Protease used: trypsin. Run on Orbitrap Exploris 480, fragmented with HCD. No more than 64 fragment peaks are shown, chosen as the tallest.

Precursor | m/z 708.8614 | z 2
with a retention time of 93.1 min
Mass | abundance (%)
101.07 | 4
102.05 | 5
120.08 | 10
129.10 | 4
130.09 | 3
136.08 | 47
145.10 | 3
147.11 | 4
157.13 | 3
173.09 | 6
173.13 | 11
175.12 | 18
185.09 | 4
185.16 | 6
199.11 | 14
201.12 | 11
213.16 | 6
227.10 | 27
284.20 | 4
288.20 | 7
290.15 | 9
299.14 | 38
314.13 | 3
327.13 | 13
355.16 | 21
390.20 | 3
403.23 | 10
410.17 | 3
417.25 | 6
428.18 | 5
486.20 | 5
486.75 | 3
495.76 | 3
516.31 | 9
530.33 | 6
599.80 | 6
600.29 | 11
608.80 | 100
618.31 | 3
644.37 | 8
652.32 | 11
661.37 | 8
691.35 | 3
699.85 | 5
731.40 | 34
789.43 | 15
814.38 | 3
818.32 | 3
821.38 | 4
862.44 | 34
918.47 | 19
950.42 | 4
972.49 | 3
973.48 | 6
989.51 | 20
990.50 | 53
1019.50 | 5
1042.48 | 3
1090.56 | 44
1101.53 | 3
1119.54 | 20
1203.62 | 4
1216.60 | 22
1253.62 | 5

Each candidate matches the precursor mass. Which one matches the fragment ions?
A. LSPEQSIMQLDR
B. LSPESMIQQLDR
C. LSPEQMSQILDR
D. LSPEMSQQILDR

The answer is LSPEQMSQILDR, option C.

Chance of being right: 99%
Ion assignments: 175.12 y(1) | 290.15 y(2) | 403.23 y(3) | 516.31 y(4) | 644.37 y(5) | 731.40 y(6) | 862.44 y(7) | 990.50 y(8) | 495.76 y(8)++ | 1119.54 y(9) | 1216.60 y(10) | 608.80 y(10)++ | 652.32 y(11)++ | 201.12 b(2) | 972.49 y(8)-H2O | 973.48 y(8)-NH3 | 486.75 y(8)-H2O++ | 1101.53 y(9)-H2O | 599.80 y(10)-H2O++ | 600.29 y(10)-NH3++ | 173.13 a(2) | 699.85 prec-H2O++ | 185.09 internal SP | 199.11 internal PE-CO | 227.10 internal PE | 314.13 internal SPE | 355.16 internal PEQ | 486.20 internal PEQM | 101.07 imm(Q) | 102.05 imm(E)
Probably mixed in: VDGDSESQVAAIESC[Carbamidomethyl]IADGAK, charge 3, m/z 707.99; its peaks: 147.11 y(1) | 390.20 y(4) | 818.32 b(8) | 821.38 y(8) | 950.42 y(9)